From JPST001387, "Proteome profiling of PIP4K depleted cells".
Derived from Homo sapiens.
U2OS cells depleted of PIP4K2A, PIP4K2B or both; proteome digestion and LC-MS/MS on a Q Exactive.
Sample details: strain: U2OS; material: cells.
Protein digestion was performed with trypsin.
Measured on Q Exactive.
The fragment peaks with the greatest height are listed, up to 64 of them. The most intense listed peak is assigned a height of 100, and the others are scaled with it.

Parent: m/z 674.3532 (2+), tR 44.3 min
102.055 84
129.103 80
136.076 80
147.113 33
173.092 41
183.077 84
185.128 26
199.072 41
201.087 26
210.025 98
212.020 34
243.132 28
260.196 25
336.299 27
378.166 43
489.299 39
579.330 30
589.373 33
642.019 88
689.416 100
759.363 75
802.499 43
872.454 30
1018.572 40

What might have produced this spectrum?
EAESELTVTQLK
Certainty: 0.99

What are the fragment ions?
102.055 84 a1
129.103 80 y1-H2O
136.076 80 unknown
147.113 33 y1
173.092 41 a2
183.077 84 b2-H2O
185.128 26 unknown
199.072 41 unknown
201.087 26 b2
210.025 98 unknown
212.020 34 unknown
243.132 28 int EL
260.196 25 y2
336.299 27 unknown
378.166 43 unknown
489.299 39 y4
579.330 30 unknown
589.373 33 unknown
642.019 88 unknown
689.416 100 y6
759.363 75 unknown
802.499 43 y7
872.454 30 unknown
1018.572 40 y9

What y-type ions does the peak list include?
y1, y2, y4, y6, y7 and y9.